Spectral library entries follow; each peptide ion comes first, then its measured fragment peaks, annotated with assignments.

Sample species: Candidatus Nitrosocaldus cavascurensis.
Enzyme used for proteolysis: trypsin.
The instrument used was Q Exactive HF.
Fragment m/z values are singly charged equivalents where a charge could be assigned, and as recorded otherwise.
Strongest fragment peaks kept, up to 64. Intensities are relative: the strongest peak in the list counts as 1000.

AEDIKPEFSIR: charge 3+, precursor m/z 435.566
{98.985, 31}; {100.112, 988}; {102.055, 65} = E immonium; {120.081, 20} = F immonium; {129.102, 261}; {147.113, 10}; {155.081, 39}; {173.092, 125} = a2; {173.128, 13}; {175.119, 39} = y1
{199.144, 18}; {201.087, 48} = b2; {201.123, 34}; {210.950, 15}; {242.186, 12}; {245.077, 18}; {253.093, 14}; {255.145, 36}; {272.172, 11}; {375.235, 18} = y3
{453.207, 13}; {472.287, 22}; {477.208, 11}; {522.303, 31} = y4; {571.356, 12}; {577.297, 12}; {635.351, 16}; {641.296, 14}; {651.346, 14} = y5; {672.404, 84}
{725.429, 28}; {731.377, 10} = y6-NH3; {743.440, 1000}; {748.398, 386} = y6; {771.435, 30}; {869.537, 266}; {876.493, 90} = y7; {989.576, 14} = y8; {1104.602, 25} = y9; {1215.636, 19} = y10-H2O
{1233.644, 15} = y10
Confidence: high, 99%